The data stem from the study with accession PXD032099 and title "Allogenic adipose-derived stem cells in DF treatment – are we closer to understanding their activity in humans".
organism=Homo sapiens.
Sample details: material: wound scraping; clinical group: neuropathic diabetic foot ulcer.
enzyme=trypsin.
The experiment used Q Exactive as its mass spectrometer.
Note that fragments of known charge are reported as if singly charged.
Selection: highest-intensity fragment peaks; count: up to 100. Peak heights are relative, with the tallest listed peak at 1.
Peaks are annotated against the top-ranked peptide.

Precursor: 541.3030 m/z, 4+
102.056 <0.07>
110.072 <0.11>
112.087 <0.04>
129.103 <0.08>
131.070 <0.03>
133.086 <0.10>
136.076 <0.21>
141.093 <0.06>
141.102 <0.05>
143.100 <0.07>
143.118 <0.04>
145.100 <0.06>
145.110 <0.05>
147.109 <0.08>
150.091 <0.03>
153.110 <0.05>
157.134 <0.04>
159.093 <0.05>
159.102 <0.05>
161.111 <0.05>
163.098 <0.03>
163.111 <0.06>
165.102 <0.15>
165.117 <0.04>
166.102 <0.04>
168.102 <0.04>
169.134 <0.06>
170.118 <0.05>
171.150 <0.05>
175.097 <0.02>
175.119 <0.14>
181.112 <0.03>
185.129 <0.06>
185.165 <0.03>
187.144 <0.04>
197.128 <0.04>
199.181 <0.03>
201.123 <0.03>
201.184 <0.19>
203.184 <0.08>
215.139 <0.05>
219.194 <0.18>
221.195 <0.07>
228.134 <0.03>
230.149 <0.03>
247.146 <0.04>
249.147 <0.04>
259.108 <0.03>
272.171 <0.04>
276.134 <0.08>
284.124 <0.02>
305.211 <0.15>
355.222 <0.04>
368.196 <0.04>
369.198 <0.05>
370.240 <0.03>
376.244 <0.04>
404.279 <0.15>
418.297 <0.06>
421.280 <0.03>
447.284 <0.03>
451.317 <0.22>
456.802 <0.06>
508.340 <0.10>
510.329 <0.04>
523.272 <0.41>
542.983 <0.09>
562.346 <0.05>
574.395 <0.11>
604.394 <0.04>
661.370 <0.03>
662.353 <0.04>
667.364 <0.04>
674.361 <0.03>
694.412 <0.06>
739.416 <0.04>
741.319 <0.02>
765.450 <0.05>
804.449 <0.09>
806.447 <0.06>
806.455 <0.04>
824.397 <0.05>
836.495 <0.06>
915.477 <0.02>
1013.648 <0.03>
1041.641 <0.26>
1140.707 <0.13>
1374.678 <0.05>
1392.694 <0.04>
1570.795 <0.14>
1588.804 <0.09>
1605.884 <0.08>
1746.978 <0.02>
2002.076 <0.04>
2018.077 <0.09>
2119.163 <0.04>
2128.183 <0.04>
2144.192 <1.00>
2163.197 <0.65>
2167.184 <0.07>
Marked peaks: no assignments
Match: no peptide assigned
Measured neutral mass: 2161.183 Da